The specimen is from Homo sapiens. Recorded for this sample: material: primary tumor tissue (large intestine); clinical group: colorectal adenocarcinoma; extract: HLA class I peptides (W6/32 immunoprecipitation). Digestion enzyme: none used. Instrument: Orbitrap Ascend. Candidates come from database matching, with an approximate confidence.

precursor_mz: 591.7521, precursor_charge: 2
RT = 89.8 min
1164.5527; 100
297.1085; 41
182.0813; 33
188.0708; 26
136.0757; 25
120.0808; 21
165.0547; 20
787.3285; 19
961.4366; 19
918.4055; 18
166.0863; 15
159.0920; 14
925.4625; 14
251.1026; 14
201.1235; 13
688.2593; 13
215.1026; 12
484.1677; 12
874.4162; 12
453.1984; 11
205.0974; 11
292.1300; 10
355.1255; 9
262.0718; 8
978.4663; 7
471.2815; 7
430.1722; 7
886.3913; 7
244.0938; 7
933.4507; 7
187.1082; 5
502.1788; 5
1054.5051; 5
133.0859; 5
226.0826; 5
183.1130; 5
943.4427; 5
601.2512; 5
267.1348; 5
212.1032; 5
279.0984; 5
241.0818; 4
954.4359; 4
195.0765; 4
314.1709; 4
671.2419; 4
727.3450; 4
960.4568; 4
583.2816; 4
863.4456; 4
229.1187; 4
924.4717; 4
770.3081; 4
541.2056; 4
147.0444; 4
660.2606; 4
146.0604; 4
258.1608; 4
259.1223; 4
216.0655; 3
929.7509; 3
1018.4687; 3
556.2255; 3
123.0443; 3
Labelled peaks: {"y1": 182.08, "y2": 297.11, "b4": 502.18, "b5": 688.26, "b6": 787.33, "b7": 886.39, "y2-H2O": 279.10, "b2-H2O": 241.08, "b3-H2O": 355.13, "b4-H2O": 484.17, "a5": 660.26, "internal VVD": 314.17, "internal NEW": 430.17, "immonium Y": 136.08, "immonium W": 159.09}
Best candidate: EENEWVVDY
Confidence in the match: near certain, 99%
Molecular formula: C53H71N11O20
Intensity explained: 30%
Bond coverage: 5 of 8
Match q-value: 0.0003
Protein's organism: Homo sapiens
Order taken from the database: E1-E4